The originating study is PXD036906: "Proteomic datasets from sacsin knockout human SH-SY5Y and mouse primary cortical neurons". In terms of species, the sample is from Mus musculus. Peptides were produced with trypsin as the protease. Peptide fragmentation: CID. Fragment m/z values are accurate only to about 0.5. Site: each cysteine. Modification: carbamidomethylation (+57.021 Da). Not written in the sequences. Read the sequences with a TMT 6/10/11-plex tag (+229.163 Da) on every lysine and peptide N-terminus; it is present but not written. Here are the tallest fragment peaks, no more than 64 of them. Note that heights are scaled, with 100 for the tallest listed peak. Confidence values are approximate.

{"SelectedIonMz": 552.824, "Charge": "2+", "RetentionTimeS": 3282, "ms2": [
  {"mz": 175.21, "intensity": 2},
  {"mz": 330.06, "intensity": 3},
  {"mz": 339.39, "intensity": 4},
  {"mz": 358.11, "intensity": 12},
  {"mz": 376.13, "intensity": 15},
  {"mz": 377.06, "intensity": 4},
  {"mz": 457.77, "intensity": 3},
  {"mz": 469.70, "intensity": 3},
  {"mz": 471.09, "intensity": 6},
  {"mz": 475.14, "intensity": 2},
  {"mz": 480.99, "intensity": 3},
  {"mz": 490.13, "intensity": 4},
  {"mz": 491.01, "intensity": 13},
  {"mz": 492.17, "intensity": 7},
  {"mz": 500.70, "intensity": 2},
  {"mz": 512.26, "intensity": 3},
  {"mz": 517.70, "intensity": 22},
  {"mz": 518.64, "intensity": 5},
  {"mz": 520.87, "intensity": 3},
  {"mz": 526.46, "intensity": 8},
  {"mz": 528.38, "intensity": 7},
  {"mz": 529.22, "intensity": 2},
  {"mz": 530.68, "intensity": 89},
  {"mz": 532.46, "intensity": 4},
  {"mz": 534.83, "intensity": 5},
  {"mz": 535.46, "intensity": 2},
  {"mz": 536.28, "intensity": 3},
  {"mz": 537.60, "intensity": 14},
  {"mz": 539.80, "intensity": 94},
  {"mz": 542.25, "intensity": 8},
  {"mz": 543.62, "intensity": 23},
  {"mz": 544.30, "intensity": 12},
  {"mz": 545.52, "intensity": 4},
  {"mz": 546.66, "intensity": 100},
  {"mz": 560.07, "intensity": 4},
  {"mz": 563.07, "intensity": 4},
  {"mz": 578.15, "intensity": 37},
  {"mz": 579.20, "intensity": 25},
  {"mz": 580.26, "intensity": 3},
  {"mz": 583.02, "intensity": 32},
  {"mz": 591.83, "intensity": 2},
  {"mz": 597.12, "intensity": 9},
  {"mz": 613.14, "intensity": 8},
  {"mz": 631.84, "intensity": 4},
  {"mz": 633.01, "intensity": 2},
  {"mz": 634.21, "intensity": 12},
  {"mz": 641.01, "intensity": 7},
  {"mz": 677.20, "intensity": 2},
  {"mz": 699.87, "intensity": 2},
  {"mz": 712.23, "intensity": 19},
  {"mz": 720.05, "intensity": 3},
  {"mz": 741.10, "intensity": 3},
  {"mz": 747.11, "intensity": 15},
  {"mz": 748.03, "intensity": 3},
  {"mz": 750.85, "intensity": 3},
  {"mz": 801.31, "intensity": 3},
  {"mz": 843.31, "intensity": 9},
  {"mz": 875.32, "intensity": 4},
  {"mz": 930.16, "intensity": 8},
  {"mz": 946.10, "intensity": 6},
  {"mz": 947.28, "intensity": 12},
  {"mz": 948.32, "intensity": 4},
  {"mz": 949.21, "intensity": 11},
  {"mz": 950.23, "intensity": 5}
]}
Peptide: QIAAVMSR 0.99
Theoretical neutral mass: 1103.6324 Da
Share of listed intensity explained: 20%
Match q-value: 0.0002
Protein: Protein piccolo (Pclo, Q9QYX7)
Identified fragments: a1 (330.06); b1 (358.11); y3-NH3 (376.13); y3-NH3 iso1 (377.06); b2 (471.09); y4-NH3 (475.14); b3 (542.25); prec-H2O²⁺ (543.62); y5 (563.07); b4 (613.14); y6 (634.21); b5 (712.23); y7 (747.11); y7 iso1 (748.03); b6 (843.31); b7 (930.16)